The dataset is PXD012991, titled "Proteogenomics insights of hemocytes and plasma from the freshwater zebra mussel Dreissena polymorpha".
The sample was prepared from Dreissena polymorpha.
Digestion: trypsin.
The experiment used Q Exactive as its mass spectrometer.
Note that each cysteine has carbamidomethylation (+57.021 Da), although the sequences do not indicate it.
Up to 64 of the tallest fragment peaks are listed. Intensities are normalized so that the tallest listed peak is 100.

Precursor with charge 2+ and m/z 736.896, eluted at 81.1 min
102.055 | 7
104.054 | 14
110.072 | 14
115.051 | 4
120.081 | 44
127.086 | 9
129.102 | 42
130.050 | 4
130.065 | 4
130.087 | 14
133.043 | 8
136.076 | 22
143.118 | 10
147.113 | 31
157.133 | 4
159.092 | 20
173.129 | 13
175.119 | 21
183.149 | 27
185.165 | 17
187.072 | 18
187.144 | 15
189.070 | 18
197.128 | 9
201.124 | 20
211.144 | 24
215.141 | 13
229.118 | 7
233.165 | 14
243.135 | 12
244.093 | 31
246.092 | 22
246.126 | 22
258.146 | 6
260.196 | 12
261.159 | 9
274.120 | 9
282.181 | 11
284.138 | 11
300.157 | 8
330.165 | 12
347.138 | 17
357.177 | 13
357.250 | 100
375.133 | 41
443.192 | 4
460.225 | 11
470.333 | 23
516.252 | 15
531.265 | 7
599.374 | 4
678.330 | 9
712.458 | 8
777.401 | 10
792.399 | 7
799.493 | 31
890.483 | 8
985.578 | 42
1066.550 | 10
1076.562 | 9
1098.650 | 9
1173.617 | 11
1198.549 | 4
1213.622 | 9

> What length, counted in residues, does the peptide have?
13 residues long.

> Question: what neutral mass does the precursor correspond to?
A neutral mass of 1471.777 Da follows from (m/z − 1.00728) × 2.

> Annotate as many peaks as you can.
y1 147.113, y2 260.196, y3 357.250, y4 470.333, y5 599.374, y6 712.458, y7 799.493, y8 985.578, y9 1098.650, b2 189.070, b3 246.092, b4 375.133, y1-H2O 129.102, y1-NH3 130.087, a4 347.138, internal GGE 244.093, internal GEI 300.157, internal SLE 330.165, internal GGEI 357.177, imm. E 102.055, imm. M 104.054, imm. W 159.092

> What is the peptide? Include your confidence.
#1 MGGEIWSLEIPLK	99%